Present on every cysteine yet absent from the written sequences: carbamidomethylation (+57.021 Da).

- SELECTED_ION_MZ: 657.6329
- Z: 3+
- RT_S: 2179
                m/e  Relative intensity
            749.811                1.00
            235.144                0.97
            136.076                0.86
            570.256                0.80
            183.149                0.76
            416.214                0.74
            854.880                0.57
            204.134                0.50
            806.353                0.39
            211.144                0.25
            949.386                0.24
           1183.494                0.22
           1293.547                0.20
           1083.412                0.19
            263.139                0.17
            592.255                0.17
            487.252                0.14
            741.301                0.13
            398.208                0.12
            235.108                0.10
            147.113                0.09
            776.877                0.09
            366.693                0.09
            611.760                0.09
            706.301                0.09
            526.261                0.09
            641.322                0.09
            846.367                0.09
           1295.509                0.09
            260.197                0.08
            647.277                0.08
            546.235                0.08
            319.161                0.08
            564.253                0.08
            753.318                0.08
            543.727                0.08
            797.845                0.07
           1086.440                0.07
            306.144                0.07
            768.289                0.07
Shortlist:
- YVPISNNPHGCNMAPDGK (99%)
Mods: only the fixed ones | Molecular formula: C83H127N25O27S2 | Share of listed intensity explained: 86% | Bonds covered: 12 of 17 | Source protein: Nitrous-oxide reductase (nosZ, A0A9W6GZE9) | Location: 323-340 | Measured neutral mass: 1969.877 Da
Peak assignments: 136.076 (imm Y); 147.113 (y1); 183.149 (int. PI-CO); 204.134 (y2); 211.144 (int. PI); 235.144 (a2); 263.139 (b2); 319.161 (y3); 398.208 (y4-H2O); 416.214 (y4); 487.252 (y5); 526.261 (int. PISNN); 543.727 (y10^2); 570.256 (y16^3); 592.255 (y11^2); 706.301 (y13^2); 741.301 (y14-NH3^2); 749.811 (y14^2); 797.845 (y15-NH3^2); 806.353 (y15^2); 846.367 (y16-NH3^2); 854.880 (y16^2); 949.386 (y9); 1086.440 (y10); 1183.494 (y11)

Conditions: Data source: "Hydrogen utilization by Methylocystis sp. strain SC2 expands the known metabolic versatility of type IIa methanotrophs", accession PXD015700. Sample origin: Methylocystis hydrogenophila. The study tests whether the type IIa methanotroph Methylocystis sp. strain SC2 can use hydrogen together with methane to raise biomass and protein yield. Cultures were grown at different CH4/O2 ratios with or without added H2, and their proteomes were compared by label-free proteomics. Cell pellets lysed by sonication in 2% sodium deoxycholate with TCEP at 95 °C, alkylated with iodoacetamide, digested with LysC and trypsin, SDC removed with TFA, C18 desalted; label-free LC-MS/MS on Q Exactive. Sample details: strain: SC2; material: cells. The peptides result from digestion with trypsin. Measured on Q Exactive.